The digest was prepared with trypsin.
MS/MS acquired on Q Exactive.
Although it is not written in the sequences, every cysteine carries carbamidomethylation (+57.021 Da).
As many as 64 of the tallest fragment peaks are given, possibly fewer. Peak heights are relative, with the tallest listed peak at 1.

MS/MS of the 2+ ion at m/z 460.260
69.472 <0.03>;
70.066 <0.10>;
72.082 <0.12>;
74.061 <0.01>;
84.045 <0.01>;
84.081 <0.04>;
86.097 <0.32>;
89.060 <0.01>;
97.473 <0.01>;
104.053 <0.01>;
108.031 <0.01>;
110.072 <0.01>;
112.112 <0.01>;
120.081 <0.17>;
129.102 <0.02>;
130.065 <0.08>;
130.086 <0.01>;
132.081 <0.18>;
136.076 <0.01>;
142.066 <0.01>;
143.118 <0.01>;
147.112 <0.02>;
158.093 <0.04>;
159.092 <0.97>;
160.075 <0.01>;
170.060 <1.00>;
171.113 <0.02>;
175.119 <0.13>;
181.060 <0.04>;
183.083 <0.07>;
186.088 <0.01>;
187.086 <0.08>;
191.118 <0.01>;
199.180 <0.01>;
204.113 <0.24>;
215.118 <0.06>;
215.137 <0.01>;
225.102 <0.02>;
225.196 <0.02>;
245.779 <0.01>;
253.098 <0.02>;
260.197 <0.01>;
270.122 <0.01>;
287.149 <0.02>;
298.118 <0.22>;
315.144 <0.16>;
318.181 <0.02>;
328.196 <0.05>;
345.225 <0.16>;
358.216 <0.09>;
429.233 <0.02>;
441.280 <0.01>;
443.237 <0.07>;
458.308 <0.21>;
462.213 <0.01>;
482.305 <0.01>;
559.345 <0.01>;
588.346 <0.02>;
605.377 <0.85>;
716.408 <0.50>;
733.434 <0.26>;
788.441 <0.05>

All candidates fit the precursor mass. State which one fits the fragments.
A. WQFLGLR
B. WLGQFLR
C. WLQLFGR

Option A: WQFLGLR.

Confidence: 99%
Peak labels:
m/z 159.092: imm. W
m/z 605.377: y(5)
m/z 716.408: y(6)-NH3
m/z 86.097: imm. L/I
m/z 733.434: y(6)
m/z 298.118: b(2)-NH3
m/z 458.308: y(4)
m/z 120.081: imm. F
m/z 345.225: y(3)
m/z 315.144: b(2)
m/z 175.119: y(1)
m/z 328.196: y(3)-NH3
m/z 158.093: y(1)-NH3
m/z 171.113: internal LG
m/z 588.346: y(5)-NH3
m/z 318.181: internal FLG
m/z 287.149: a(2)
m/z 441.280: y(4)-NH3
m/z 462.213: b(3)
m/z 84.045: imm. Q-NH3
m/z 143.118: internal LG-CO